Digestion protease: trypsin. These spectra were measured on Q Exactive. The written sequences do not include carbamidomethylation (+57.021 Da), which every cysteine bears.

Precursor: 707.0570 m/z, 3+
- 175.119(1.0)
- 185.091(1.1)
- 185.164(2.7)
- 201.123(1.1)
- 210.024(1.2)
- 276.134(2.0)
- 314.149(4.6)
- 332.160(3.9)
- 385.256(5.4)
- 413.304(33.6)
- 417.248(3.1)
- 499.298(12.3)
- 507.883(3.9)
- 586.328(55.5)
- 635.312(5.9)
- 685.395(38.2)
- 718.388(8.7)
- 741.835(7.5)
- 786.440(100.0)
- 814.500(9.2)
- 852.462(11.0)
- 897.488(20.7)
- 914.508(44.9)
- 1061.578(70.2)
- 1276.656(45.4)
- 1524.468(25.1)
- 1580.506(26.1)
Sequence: VLPSFISVSQFQTVSNPLR - 99%
Formula: C97H155N25O28
Monoisotopic mass: 2118.1473 Da
Precursor mass error: +0.9 ppm
Explained intensity: 75%
Bonds covered: 9 of 18
Observed mass: 2118.149 Da
Order taken from the database: V1-V8, S9-Q10, P17-L18
Peak annotations: 175.119 y1; 385.256 y3; 499.298 y4; 586.328 y5; 685.395 y6; 786.440 y7; 914.508 y8; 1061.578 y9; 1276.656 y11; 897.488 y8-NH3; 185.164 a2; 185.091 int(PS); 201.123 int(IS); 276.134 int(QF); 314.149 int(PSF-H2O); 332.160 int(PSF)